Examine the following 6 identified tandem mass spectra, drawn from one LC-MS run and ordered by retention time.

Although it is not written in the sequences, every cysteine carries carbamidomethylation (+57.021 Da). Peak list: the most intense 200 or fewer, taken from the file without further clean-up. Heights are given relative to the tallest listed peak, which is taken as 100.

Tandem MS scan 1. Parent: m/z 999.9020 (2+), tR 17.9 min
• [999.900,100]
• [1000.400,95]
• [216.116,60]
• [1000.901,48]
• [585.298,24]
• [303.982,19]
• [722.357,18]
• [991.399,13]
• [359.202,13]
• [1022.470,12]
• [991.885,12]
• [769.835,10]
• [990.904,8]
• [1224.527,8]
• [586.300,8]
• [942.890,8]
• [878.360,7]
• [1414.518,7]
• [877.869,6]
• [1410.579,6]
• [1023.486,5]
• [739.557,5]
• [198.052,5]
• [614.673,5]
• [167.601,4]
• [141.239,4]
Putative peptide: DESEGAGESDGAGDHPEPSR (prob. 90%)
Monoisotopic mass: 1997.7835 Da
Error: +3.0 ppm
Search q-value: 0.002
Measured neutral mass: 1997.789 Da
Explained peaks: y_3 (359.202), y_5 (585.298), y_5 M+1 (586.300), y_6 (722.357), y_16²⁺ (769.835), y_18²⁺ (877.869), precursor-H2O²⁺ (990.904), precursor-NH3²⁺ (991.399), precursor²⁺ (999.900), precursor²⁺ M+1 (1000.400), precursor²⁺ M+2 (1000.901), y_10 (1022.470), y_12 (1224.527), y_14 (1410.579), b_15 (1414.518)

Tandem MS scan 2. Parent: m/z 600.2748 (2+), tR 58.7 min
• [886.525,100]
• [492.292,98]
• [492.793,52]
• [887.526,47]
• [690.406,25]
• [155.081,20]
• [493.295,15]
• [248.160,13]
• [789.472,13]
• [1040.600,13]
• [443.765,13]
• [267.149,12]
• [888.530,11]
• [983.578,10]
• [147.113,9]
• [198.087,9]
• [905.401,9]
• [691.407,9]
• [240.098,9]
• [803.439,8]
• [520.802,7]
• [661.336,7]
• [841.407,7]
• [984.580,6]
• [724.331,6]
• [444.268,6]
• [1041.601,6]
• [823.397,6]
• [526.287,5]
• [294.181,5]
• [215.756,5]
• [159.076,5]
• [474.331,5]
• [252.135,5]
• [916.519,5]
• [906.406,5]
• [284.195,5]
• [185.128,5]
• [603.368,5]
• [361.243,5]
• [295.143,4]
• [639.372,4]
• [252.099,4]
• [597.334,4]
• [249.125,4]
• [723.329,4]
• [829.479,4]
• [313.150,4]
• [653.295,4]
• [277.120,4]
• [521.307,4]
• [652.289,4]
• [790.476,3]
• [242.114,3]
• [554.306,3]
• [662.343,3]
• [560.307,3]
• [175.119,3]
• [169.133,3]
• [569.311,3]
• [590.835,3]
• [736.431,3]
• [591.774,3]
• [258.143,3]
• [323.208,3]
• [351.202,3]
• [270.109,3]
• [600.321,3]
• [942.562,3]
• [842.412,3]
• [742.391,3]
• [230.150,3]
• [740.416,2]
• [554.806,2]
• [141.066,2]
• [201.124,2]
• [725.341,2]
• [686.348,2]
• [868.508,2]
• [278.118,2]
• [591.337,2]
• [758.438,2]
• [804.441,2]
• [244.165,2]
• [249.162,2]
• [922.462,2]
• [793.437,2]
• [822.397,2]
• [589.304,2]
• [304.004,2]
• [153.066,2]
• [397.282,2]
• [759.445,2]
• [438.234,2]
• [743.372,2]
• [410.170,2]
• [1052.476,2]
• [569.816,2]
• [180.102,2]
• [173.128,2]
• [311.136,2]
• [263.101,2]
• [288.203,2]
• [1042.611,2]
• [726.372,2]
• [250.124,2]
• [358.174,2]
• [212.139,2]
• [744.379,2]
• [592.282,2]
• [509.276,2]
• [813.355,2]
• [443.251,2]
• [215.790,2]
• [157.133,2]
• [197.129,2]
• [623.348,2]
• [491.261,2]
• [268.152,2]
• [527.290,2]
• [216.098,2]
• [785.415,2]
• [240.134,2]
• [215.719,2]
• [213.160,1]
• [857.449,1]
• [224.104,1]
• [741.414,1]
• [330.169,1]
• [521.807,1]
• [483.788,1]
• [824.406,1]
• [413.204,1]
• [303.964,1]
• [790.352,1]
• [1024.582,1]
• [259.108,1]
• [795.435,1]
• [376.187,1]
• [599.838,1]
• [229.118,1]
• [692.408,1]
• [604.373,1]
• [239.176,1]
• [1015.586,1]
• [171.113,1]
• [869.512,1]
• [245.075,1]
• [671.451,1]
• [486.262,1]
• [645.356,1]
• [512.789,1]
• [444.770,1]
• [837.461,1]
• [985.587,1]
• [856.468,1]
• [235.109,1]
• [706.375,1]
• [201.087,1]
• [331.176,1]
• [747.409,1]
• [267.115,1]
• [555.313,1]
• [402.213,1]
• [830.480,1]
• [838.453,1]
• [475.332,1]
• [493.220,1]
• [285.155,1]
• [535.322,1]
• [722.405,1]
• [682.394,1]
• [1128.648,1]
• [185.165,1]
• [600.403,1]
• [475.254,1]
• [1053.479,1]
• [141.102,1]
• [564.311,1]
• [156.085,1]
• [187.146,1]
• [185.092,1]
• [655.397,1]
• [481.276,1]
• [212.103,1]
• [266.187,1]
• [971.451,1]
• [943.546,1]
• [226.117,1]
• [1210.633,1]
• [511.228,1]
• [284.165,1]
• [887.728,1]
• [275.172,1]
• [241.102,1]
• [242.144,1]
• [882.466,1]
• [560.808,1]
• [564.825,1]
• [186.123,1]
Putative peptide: FFDEPM[Oxidation]ELR (prob. 90%)
Monoisotopic mass: 1198.5329 Da
Error: +1.8 ppm
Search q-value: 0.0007
Measured neutral mass: 1198.535 Da
Explained peaks: y_1 (175.119), a_2 (267.149), a_2 M+1 (268.152), y_2 (288.203), b_2 (295.143), b_3 (410.170), y_5-CH4SO (597.334), y_5 (661.336), y_5 M+1 (662.343), y_7-CH4SO (841.407), y_7-CH4SO M+1 (842.412), y_7 (905.401), y_7 M+1 (906.406), y_8 (1052.476), y_8 M+1 (1053.479)
Looks chimeric with: EFVVAGGEDFK, charge 2, m/z 599.29; its peaks: y_1 (147.113), b_2 (277.120), y_2 (294.181), b_3 (376.187), b_4 (475.254), y_7 (723.329), y_8 (822.397)

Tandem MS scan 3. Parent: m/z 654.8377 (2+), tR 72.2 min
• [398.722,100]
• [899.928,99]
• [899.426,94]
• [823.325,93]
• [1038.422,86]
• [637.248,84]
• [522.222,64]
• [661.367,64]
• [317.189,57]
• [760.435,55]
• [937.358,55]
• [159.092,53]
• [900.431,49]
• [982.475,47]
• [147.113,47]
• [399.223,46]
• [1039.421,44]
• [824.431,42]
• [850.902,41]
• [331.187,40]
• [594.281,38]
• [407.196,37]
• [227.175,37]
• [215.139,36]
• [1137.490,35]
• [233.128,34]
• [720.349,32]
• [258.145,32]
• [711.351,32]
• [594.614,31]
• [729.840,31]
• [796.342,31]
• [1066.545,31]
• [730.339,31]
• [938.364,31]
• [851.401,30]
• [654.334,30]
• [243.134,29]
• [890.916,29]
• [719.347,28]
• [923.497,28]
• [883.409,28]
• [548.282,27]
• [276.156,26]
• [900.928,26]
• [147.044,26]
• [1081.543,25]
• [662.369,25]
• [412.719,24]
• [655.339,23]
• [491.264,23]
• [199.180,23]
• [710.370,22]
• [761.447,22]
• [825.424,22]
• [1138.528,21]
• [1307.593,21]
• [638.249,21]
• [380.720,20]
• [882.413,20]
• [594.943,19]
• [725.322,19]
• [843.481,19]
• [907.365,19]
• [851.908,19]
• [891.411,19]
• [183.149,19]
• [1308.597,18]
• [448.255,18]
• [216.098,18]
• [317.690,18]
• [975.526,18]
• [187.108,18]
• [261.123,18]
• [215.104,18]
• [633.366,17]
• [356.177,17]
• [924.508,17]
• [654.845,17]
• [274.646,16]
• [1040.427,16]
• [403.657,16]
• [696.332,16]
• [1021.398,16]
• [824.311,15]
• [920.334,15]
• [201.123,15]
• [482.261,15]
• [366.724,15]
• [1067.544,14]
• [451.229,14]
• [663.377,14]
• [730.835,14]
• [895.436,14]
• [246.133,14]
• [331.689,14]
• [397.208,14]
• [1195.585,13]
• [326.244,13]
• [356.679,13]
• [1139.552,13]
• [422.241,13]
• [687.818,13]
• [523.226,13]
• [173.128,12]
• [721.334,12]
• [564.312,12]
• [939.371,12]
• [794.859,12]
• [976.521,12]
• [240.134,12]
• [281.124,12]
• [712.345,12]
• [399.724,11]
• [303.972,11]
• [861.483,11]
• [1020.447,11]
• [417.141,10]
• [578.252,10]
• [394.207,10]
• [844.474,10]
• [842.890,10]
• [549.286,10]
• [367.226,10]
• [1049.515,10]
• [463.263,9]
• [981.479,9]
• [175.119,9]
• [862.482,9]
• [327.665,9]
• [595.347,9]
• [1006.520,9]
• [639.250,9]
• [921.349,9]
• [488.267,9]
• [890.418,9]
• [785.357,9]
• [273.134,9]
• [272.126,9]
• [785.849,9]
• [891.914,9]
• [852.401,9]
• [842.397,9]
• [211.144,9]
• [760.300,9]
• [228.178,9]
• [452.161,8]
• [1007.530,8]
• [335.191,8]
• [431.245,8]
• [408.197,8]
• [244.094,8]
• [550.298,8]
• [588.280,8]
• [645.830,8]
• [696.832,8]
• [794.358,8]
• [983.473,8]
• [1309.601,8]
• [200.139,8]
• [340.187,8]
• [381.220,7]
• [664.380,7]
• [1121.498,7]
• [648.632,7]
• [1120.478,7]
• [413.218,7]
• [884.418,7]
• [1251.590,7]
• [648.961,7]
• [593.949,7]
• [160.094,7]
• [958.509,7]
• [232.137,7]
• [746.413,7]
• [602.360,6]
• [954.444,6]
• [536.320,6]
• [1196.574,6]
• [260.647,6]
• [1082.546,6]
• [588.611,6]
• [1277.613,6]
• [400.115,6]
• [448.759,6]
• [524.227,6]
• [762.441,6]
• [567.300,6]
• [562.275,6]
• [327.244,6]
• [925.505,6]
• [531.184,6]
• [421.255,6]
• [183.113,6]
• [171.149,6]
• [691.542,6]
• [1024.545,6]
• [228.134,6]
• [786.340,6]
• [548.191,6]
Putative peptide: IEENLDIFTSK (prob. 90%)
Monoisotopic mass: 1307.6609 Da
Error: -0.0 ppm
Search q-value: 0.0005
Measured neutral mass: 1307.661 Da
Explained peaks: y_1 (147.113), a_2 (215.139), b_2 (243.134), y_3 (335.191), y_4 (482.261), y_5 (595.347), precursor-H2O²⁺ (645.830), y_6 (710.370), y_9-NH3 (1049.515), y_9 (1066.545), y_9 M+1 (1067.544), y_10 (1195.585)
Looks chimeric with: YPIEHGIITNWDDMEK, charge 3, m/z 654.31; its peaks: b_2 (261.123), y_2 (276.156), y_3 (407.196), y_4 (522.222), y_5 (637.248), y_6 (823.325), b_8 (923.497), b_9 (1024.545), y_8 (1038.422)

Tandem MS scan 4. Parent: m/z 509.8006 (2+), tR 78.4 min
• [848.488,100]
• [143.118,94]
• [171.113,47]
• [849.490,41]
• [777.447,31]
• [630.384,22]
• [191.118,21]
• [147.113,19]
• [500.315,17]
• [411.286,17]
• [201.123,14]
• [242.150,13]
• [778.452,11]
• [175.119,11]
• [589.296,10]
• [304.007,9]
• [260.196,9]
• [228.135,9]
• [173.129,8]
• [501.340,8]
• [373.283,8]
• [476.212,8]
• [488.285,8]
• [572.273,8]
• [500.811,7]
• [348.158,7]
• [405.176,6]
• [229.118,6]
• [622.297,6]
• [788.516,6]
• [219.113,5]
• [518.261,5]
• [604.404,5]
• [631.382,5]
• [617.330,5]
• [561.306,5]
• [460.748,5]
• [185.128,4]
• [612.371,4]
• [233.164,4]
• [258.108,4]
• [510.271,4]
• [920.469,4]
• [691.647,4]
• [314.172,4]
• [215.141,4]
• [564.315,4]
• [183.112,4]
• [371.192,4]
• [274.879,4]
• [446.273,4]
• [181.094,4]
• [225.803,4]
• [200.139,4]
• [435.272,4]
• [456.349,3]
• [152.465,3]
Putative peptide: AVAFEQLLK (prob. 99%)
Monoisotopic mass: 1017.5859 Da
Error: +0.8 ppm
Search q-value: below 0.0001
Measured neutral mass: 1017.587 Da
Explained peaks: a_2 (143.118), y_1 (147.113), b_2 (171.113), internal AF-CO (191.118), internal AF (219.113), b_3 (242.150), internal EQ (258.108), y_2 (260.196), internal AFE (348.158), internal EQL (371.192), y_3 (373.283), internal FEQ (405.176), internal AFEQ (476.212), y_4 (501.340), b_5 (518.261), y_5-H2O (612.371), y_5 (630.384), y_5 M+1 (631.382), y_6 (777.447), y_6 M+1 (778.452), y_7 (848.488), y_7 M+1 (849.490)

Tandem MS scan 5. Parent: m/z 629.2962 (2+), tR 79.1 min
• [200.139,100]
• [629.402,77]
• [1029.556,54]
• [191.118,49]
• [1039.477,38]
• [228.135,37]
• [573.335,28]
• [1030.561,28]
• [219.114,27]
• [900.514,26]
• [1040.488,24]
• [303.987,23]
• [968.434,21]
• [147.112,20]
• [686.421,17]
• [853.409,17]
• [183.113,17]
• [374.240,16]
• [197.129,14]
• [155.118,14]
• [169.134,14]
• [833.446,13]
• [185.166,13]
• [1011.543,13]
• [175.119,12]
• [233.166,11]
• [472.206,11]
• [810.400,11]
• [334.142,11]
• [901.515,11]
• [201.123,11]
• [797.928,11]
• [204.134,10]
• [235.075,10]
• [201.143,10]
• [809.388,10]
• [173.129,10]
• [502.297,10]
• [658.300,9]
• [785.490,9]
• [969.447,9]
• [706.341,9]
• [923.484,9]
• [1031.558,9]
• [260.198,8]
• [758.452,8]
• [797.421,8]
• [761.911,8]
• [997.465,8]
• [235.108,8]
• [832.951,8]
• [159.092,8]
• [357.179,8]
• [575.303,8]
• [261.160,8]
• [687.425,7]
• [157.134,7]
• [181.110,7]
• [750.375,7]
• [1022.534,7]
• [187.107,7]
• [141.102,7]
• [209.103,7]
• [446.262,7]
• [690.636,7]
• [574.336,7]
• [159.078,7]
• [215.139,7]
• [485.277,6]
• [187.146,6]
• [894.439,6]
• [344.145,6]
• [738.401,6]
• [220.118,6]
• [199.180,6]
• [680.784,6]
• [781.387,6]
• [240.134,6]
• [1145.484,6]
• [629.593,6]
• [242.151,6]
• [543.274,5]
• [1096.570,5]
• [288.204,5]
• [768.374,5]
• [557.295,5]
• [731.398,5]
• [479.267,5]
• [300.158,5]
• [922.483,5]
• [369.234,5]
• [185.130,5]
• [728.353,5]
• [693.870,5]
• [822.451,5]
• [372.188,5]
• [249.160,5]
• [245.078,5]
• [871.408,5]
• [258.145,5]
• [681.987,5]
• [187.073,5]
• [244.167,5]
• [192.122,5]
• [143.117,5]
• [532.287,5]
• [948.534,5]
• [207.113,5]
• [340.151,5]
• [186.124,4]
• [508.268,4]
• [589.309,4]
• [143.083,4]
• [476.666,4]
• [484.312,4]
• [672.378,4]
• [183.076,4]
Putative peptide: AFADFMEGEIK (prob. 99%)
Monoisotopic mass: 1256.5747 Da
Error: +2.5 ppm
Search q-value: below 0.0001
Measured neutral mass: 1256.578 Da
Explained peaks: y_1 (147.112), a_2 (191.118), a_2 M+1 (192.122), b_2 (219.114), b_2 M+1 (220.118), y_2 (260.198), y_4 (446.262), y_5-H2O (557.295), y_5 (575.303), y_6 (706.341), y_7 (853.409), y_8 (968.434), y_9 (1039.477), y_9 M+1 (1040.488)
Looks chimeric with: NIEDVIAQGIGK, charge 2, m/z 628.85; its peaks: y_2 (204.134), b_2 (228.135), b_3 (357.179), y_4 (374.240), b_4 (472.206), y_5 (502.297), y_6 (573.335), y_7 (686.421), y_8 (785.490), y_9 (900.514), y_10 (1029.556)

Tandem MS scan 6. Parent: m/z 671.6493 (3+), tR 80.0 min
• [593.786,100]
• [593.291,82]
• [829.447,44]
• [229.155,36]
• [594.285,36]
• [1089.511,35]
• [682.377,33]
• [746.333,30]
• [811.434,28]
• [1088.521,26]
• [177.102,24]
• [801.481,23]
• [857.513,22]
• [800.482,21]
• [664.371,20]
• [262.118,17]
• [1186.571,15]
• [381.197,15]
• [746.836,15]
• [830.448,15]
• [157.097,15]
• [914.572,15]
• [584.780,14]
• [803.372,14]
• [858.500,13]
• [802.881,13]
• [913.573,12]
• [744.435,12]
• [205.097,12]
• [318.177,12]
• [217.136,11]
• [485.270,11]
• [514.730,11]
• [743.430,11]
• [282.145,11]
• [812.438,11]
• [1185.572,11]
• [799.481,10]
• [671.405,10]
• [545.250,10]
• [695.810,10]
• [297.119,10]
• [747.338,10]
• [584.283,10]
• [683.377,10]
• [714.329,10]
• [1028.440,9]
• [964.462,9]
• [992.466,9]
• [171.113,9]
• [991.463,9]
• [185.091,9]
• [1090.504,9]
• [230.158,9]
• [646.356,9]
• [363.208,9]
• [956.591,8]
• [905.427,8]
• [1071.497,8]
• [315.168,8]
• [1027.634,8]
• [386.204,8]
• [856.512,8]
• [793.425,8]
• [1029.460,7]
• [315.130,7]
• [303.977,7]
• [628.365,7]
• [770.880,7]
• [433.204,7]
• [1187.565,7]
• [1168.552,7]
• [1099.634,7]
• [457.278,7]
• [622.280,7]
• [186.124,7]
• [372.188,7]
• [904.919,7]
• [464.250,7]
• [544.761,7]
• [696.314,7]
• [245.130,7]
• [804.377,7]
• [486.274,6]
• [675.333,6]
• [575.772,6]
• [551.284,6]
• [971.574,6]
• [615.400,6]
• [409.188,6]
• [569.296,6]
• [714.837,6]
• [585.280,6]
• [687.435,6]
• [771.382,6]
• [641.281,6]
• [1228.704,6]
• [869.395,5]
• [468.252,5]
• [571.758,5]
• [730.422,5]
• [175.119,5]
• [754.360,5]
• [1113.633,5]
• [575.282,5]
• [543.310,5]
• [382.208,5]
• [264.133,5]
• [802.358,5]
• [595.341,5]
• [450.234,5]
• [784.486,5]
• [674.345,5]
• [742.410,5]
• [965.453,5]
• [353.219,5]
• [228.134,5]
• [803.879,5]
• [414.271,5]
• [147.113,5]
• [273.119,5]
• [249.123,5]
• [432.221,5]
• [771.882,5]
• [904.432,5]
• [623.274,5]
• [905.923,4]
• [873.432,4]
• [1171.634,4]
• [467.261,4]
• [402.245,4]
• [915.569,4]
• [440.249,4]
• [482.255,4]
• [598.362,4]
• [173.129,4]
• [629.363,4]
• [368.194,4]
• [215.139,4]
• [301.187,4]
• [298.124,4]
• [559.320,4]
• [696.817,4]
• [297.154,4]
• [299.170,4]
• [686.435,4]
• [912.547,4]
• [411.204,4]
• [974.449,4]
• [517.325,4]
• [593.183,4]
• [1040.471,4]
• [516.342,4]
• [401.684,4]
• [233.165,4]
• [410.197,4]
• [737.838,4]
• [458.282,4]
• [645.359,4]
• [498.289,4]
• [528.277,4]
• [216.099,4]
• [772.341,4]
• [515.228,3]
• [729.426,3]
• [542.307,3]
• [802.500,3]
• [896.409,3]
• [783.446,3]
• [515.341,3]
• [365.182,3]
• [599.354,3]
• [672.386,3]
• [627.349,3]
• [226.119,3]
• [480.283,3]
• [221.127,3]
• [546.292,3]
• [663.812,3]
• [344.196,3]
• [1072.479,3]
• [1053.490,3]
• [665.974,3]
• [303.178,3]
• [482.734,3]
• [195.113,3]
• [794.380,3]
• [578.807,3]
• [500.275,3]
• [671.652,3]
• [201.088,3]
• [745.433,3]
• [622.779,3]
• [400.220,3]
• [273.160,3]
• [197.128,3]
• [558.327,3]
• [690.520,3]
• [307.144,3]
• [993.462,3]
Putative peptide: GFGFITFTNPEHASNAM[Oxidation]R (prob. 90%)
Monoisotopic mass: 2011.9210 Da
Error: +2.5 ppm
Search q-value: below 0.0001
Measured neutral mass: 2011.926 Da
Explained peaks: y_1 (175.119), a_2 (177.102), b_2 (205.097), b_3 (262.118), y_7²⁺ (401.684), b_4 (409.188), y_9-CH4SO²⁺ (482.734), y_9²⁺ (514.730), y_9²⁺ M+1 (515.228), y_10²⁺ (571.758), y_11²⁺ (622.280), y_11²⁺ M+1 (622.779), y_12-CH4SO²⁺ (663.812), precursor-NH3³⁺ (665.974), y_12²⁺ (695.810), y_12²⁺ M+1 (696.314), y_12²⁺ M+2 (696.817), y_13²⁺ (746.333), y_13²⁺ M+1 (746.836), y_13²⁺ M+2 (747.338), y_14-CH4SO²⁺ (770.880), y_14-CH4SO²⁺ M+1 (771.382), y_14-CH4SO²⁺ M+2 (771.882), y_7 (802.358), y_14²⁺ (802.881), y_16-NH3²⁺ (896.409), y_16²⁺ (904.919), y_16²⁺ M+1 (905.427), y_16²⁺ M+2 (905.923), y_9-CH4SO (964.462), y_9 (1028.440)
Looks chimeric with: SPPSVTLFPPSTEELNGNK, charge 3, m/z 672.01; its peaks: y_1 (147.113), b_2 (185.091), b_3 (282.145), y_3 (318.177), y_4 (432.221), b_6 (569.296), y_6 (674.345), b_7 (682.377), b_8 (829.447), y_8 (904.432), y_9 (991.463), y_10 (1088.521), y_11 (1185.572)

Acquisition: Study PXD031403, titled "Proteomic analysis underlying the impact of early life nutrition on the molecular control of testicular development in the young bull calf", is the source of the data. The analysed material came from Bos taurus. Testis tissue homogenized, digested with PreOmics iST kit; label-free DDA on Q Exactive HF-X with M-Class UPLC, C18 column, 85 min gradient. Protein digestion was performed with trypsin. Precursors were fragmented using HCD.